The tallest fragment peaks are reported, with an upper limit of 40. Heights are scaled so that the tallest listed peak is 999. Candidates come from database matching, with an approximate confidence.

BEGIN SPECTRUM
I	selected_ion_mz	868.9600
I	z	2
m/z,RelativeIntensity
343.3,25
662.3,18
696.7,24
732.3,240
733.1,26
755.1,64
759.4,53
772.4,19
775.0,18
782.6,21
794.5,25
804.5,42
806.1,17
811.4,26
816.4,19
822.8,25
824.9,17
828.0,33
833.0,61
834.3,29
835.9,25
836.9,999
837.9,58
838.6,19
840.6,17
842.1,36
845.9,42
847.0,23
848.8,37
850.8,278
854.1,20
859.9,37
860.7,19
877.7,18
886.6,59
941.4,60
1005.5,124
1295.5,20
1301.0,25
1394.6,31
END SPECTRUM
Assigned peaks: -
Peptide call: no peptide assigned
Neutral mass: 1735.905 Da

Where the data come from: Organism of origin: Saccharomyces cerevisiae. Conditions of this sample: run type: fraction series; method: TMT 2-plex, multinotch SPS-MS3, Orbitrap Fusion; fraction: super-fraction 11. The fragment scans are low resolution (about ±0.5 m/z).